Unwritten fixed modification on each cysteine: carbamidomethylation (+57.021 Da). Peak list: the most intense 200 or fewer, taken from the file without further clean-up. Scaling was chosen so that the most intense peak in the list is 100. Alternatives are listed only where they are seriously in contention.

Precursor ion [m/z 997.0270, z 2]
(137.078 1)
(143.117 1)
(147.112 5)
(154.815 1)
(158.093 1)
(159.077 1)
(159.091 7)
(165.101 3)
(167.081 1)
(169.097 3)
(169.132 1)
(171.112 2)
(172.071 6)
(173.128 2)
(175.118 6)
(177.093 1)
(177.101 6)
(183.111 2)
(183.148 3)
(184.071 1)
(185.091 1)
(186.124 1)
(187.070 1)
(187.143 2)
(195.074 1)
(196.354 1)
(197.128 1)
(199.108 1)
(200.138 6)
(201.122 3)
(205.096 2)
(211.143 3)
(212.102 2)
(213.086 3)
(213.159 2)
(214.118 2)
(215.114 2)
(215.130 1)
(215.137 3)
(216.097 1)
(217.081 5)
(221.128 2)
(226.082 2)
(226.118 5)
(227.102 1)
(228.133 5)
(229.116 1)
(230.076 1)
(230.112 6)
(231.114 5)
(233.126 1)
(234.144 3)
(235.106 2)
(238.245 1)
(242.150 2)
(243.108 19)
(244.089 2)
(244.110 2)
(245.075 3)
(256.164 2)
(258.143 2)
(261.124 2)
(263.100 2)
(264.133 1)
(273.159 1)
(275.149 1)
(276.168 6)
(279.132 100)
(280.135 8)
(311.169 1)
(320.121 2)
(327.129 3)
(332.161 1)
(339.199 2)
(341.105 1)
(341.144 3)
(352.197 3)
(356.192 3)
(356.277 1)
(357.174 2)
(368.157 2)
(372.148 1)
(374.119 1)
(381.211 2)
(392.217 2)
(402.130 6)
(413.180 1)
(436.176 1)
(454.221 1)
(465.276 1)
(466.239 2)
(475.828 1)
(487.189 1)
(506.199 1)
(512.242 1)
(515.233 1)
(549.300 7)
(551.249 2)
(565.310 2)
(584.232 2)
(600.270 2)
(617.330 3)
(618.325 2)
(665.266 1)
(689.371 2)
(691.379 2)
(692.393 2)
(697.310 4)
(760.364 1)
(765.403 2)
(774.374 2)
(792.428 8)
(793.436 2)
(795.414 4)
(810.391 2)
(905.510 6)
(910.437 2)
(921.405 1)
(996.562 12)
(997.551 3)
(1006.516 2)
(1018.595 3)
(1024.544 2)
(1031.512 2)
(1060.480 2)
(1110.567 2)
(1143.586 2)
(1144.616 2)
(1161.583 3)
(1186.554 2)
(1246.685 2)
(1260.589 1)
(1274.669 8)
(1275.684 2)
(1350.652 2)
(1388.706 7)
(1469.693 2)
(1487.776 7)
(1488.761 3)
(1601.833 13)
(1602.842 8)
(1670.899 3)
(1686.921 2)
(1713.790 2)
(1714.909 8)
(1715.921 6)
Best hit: GFYDTLLLTHLNVNLPY
Match probability: 0.99
Not ruled out: -
Mods: none | Formula: C95H141N21O26 | Monoisotopic mass: 1992.0357 Da | Mass error: +1.9 ppm | Intensity explained: 45% | Backbone bonds with an ion: 12 of 16 | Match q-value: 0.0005 | Source protein: Ribulose bisphosphate carboxylase large chain (rbcL, Q9TK52) | Termini: one end was not made by the enzyme
What each peak is:
177.101  a2
183.148  internal-LP-CO
186.124  internal-NV-CO
187.143  internal-TL-CO
197.128  internal-TL-H2O
200.138  internal-LN-CO
205.096  b2
211.143  internal-LP
214.118  internal-NV
215.137  internal-TL
217.081  internal-DT
228.133  internal-LN
279.132  y2
280.135  y2 M+1
352.197  internal-LTH
368.157  b3
392.217  y3
465.276  internal-LLTH
466.239  internal-THLN
584.232  b5
697.310  b6
810.391  b7
1006.516  b9-H2O
1024.544  b9
1143.586  b10-H2O
1161.583  b10
1274.669  b11
1388.706  b12
1487.776  b13
1601.833  b14
1602.842  b14 M+1
1686.921  a15
1714.909  b15
1715.921  b15 M+1

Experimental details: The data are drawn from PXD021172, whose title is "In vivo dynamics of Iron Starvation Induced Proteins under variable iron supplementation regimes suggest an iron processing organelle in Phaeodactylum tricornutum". The sample comes from Phaeodactylum tricornutum. Sample conditions: material: cells. Protein digestion was performed with trypsin. The mass spectrometer used for acquisition was Q Exactive Plus.